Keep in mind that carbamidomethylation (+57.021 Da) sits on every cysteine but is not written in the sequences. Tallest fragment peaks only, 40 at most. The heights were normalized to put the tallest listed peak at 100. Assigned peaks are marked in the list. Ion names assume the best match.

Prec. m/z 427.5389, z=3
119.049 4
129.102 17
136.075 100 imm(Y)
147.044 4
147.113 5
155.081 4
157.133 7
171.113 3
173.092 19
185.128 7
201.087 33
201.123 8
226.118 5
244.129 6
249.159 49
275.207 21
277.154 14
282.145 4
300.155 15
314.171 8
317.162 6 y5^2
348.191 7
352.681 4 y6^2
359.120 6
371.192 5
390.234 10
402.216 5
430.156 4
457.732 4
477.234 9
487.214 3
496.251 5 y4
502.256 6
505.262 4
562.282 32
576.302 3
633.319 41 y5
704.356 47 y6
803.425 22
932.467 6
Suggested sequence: YQDLGAHYSAR
Est. probability: 85%
Mods: none
Theoretical neutral mass: 1279.5945 Da
Error: +0.3 ppm
Matched intensity: 36%
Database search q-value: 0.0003
From protein: NADH dehydrogenase [ubiquinone] 1 beta subcomplex subunit 10 (NDUFB10, A0A096NKY8)
Residues: 143-153
Order not shown by the fragments: Y1-G5, Y8-R11

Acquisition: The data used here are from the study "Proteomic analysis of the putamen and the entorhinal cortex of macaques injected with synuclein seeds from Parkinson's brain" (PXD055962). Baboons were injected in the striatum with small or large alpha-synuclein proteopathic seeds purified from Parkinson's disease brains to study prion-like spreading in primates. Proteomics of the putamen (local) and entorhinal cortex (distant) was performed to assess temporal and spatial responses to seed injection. Sample details: organism: Papio (baboon). Proteins were proteolysed with trypsin. Instrument used: Orbitrap Fusion Lumos. Fragmentation used: HCD.